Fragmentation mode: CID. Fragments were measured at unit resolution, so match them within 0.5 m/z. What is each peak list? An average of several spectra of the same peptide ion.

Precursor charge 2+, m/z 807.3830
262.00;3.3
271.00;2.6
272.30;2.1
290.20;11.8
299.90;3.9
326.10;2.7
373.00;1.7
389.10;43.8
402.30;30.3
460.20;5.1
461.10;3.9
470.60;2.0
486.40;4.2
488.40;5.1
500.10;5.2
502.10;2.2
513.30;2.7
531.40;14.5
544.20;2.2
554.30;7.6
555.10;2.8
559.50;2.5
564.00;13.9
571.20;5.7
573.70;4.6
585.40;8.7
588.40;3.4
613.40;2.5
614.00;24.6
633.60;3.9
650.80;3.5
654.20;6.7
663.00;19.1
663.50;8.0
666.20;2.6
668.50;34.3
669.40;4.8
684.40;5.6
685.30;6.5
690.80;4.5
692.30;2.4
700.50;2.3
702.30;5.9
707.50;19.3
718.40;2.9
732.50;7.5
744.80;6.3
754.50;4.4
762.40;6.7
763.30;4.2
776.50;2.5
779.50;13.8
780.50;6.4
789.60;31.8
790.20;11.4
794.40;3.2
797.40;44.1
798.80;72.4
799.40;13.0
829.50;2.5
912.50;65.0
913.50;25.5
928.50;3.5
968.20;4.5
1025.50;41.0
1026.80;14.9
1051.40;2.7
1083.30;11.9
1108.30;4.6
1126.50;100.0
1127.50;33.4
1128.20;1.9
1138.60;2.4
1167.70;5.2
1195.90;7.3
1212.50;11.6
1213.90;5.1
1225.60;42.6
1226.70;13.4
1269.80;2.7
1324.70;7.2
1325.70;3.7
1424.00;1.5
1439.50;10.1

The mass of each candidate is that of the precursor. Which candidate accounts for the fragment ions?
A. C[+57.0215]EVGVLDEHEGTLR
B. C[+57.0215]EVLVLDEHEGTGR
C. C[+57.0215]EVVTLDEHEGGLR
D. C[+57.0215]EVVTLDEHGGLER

Selected: C, C[+57.0215]EVVTLDEHEGGLR.

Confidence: 99%
Interpreted peaks: a2 262.00 | b2 290.20 | b3 389.10 | y4 402.30 | a4 460.20 | b4 488.40 | y5 531.40 | y10²⁺ 564.00 | b5-H2O 571.20 | y11²⁺ 613.40 | y12²⁺ 663.00 | y6 668.50 | y6 isotope 669.40 | b6-H2O 684.40 | b6 702.30 | y7-H2O 779.50 | y7 797.40 | precursor-H2O²⁺ 798.80 | b7-H2O 799.40 | y8 912.50 | y8 isotope 913.50 | b8-H2O 928.50 | y9 1025.50 | b9 1083.30 | y10 1126.50 | y10 isotope 1127.50 | b10 1212.50 | y11 1225.60 | y11 isotope 1226.70 | y12 1324.70 | y12 isotope 1325.70 | b13 1439.50